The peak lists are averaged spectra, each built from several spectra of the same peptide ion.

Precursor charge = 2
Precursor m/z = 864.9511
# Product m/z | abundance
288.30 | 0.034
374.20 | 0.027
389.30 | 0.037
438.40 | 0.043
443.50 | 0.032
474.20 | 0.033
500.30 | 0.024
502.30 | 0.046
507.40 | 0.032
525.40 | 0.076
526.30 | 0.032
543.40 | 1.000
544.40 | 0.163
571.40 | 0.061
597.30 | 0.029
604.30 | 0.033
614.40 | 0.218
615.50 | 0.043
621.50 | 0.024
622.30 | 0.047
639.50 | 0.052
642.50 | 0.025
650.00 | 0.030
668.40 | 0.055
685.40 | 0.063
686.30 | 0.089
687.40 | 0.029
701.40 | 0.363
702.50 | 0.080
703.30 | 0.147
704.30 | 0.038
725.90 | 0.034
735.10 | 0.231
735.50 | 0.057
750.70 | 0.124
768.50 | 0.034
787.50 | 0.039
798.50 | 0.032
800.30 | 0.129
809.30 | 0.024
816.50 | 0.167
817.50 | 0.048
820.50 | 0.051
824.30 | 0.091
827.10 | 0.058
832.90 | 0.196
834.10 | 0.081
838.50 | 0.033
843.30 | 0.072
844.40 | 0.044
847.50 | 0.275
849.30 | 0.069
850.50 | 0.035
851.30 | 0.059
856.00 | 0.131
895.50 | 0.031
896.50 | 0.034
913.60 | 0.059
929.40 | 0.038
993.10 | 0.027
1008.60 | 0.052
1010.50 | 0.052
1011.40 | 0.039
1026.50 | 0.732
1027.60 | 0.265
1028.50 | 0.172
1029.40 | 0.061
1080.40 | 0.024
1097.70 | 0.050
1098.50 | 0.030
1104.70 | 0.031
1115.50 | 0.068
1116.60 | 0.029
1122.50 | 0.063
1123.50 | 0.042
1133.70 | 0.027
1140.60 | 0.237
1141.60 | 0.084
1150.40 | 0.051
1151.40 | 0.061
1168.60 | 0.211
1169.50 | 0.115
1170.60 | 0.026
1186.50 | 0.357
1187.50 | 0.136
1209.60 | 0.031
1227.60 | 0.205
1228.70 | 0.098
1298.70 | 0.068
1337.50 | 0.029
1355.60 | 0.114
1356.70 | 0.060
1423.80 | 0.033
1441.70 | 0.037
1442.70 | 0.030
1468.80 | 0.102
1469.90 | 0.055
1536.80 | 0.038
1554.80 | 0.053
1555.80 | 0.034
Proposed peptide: LM(ox)LGASNPLDSAPGTIR
Conf.: confident, 99%
Other possibilities: none in contention
Molecular formula: C73H125N21O25S
Calculated mass: 1727.8876 Da
Intensity explained: 71%
Cleavages seen: 14 of 16
Protein: Nucleoside diphosphate kinase (ndk1, P49740)
Stretches of unproven order: L1-M2, P13-G14
Fragment annotation:
- y2, 288.30
- y3, 389.30
- y5, 543.40
- y6, 614.40
- y7, 701.40
- y8, 816.50
- y9, 929.40
- y10, 1026.50
- y11, 1140.60
- y12, 1227.60
- y13, 1298.70
- y14, 1355.60
- y15, 1468.80
- y15++, 735.10
- b3, 374.20
- b5, 502.30
- b7, 703.30
- b8, 800.30
- b9, 913.60
- b11, 1115.50
- b12, 1186.50
- b15, 1441.70
- b16, 1554.80
- y5-H2O, 525.40
- y6-NH3, 597.30
- y8-H2O, 798.50
- y10-H2O, 1008.60
- y11-H2O, 1122.50
- y12-H2O, 1209.60
- b7-H2O, 685.40
- b7-NH3, 686.30
- b9-H2O, 895.50
- b9-NH3, 896.50
- b10-H2O, 1010.50
- b12-H2O, 1168.60
- b16-H2O, 1536.80
- a5, 474.20
- precursor-H2O++, 856.00
- y5 M+1, 544.40
- y6 M+1, 615.50
- b7-NH3 M+1, 687.40
- y7 M+1, 702.50
- b7 M+1, 704.30
- y8 M+1, 817.50
- y10 M+1, 1027.60
- b11 M+1, 1116.60
- y11 M+1, 1141.60
- b12 M+1, 1187.50
- y12 M+1, 1228.70
- y14 M+1, 1356.70
- b15 M+1, 1442.70
- y15 M+1, 1469.90
- b16 M+1, 1555.80

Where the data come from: Source organism: Schizosaccharomyces pombe. Fragmented by CID. The fragment scans are low resolution (about ±0.5 m/z).